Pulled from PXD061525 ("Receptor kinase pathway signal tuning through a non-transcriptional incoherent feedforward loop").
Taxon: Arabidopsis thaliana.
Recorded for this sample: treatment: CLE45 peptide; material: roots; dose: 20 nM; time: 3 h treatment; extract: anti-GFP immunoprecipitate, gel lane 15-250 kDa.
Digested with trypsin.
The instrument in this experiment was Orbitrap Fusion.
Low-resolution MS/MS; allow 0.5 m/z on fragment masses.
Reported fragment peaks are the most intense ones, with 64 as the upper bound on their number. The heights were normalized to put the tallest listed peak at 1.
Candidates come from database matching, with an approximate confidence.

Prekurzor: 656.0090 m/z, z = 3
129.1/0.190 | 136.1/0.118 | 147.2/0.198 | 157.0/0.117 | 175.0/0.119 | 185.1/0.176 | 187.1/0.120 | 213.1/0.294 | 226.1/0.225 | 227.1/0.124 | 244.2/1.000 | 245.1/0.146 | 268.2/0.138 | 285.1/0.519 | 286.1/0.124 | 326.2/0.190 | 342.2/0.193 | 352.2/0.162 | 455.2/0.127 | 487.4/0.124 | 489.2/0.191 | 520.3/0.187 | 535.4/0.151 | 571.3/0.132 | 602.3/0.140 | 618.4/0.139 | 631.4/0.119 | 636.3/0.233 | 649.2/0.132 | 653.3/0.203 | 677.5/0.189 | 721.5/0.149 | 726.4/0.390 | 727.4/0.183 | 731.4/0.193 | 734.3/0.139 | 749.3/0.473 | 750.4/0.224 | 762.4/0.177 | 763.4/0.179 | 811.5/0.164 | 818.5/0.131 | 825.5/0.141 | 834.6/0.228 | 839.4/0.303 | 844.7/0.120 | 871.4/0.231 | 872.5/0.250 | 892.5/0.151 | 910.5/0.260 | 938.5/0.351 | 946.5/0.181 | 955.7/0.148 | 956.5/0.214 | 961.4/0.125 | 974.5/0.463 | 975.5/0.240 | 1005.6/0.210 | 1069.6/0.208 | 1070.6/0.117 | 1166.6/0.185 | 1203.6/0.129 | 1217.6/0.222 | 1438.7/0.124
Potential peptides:
1) FHGFFIPDIEYLKDPK (99%)
Formula: C97H136N20O24
Monoisotopic mass: 1965.0036 Da
Error: +0.8 ppm
Intensity explained: 35%
Precursor neutral mass: 1965.005 Da
What each peak is: y1-H2O (129.1), immonium Y (136.1), y1 (147.2), y2 (244.2), b2 (285.1), b3 (342.2), b4 (489.2), b10^2+ (602.3), b5-H2O (618.4), b5 (636.3), b6 (749.3), b6 isotope (750.4), y6 (763.4), y7 (892.5), b8 (961.4), y8 (1005.6), b10 (1203.6), y10 (1217.6)